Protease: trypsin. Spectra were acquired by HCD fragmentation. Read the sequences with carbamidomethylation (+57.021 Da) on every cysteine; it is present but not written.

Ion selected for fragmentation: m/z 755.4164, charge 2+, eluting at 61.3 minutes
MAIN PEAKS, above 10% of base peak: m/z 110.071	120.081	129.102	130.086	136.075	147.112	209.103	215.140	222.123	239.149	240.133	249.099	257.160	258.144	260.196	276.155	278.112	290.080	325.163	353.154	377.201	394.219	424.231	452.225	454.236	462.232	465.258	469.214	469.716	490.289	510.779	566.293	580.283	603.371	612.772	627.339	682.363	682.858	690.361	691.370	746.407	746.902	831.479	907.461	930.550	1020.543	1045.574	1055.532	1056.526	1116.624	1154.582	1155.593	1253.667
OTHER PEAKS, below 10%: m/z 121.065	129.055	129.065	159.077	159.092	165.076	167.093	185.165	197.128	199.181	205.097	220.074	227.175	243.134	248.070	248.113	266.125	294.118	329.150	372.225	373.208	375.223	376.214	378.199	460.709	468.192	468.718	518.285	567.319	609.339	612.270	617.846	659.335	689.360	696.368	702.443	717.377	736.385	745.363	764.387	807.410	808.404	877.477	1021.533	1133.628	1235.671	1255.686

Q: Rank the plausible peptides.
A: KQHADVEVILTEK
Reliability: 99%

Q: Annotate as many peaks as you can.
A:
147.112	y1
276.155	y2
377.201	y3
490.289	y4
603.371	y5
702.443	y6
831.479	y7
930.550	y8
1045.574	y9
1116.624	y10
1253.667	y11
627.339	y11++
691.370	y12++
257.160	b2
394.219	b3
465.258	b4
580.283	b5
808.404	b7
907.461	b8
454.236	b8++
1020.543	b9
510.779	b9++
1133.628	b10
567.319	b10++
617.846	b11++
682.363	b12++
129.102	y1-H2O
130.086	y1-NH3
258.144	y2-H2O
1235.671	y11-H2O
682.858	y12-NH3++
239.149	b2-H2O
240.133	b2-NH3
376.214	b3-H2O
609.339	b11-NH3++
746.407	prec-H2O++
746.902	prec-NH3++
197.128	internal LT-H2O
199.181	internal IL-CO
209.103	internal HA
215.140	internal LT
227.175	internal IL
266.125	internal QH
110.071	imm H

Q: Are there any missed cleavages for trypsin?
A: The peptide has 1, after K1.

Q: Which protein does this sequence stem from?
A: Histone-lysine N-methyltransferase SETD2 (SETD2, Q9BYW2), residues 1547 to 1559.